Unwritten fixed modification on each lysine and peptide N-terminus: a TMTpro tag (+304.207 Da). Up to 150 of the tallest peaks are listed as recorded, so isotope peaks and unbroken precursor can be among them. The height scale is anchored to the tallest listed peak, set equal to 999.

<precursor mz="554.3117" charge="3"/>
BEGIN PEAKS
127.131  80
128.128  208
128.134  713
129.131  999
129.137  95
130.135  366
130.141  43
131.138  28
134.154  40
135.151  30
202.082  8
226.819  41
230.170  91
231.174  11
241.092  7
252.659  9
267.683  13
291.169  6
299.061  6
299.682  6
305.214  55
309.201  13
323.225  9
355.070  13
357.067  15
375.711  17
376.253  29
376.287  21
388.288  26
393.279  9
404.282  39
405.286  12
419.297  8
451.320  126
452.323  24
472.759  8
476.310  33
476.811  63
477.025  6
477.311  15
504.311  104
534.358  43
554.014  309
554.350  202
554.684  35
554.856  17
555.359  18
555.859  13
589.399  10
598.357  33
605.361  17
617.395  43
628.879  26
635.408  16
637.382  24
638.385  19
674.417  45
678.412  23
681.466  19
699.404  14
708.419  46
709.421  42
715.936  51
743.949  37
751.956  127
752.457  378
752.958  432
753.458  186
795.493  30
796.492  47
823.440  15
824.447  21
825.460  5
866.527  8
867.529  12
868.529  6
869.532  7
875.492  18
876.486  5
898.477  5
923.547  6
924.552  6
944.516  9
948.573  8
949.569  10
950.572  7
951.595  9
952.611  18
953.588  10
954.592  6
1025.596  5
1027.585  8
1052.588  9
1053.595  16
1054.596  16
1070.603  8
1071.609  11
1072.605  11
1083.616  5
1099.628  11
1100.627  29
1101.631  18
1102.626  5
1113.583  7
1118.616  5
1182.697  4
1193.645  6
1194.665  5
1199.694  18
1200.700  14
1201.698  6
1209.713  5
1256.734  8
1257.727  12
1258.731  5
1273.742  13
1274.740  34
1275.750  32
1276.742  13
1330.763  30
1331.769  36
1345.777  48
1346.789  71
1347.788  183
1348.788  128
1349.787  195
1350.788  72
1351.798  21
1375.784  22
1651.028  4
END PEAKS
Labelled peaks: 451.320 y(1), 598.357 y(2), 299.682 y(2) 2+, 699.404 y(3), 376.253 b(1), 504.311 b(2), 617.395 b(3), 674.417 b(4), 875.492 b(6), 534.358 y(2)-CH4SO, 267.683 y(2)-CH4SO 2+, 291.169 y(2)-NH3 2+, 635.408 y(3)-CH4SO, 944.516 b(7)-H2O, 589.399 a(3), 305.214 tag ion, 127.131 reporter, 128.128 reporter, 128.134 reporter, 129.131 reporter, 129.137 reporter, 130.135 reporter, 130.141 reporter, 131.138 reporter, 134.154 reporter, 135.151 reporter, 452.323 y(1) M+1
Shortlist:
  AQLGSNSTM[Oxidation]K [very likely]
Monoisotopic mass: 1659.9111 Da
Mass error: +1.3 ppm
Residues the ladder does not order: S5-N6

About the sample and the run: The peptides result from digestion with trypsin. For these measurements the instrument was Orbitrap Fusion Lumos.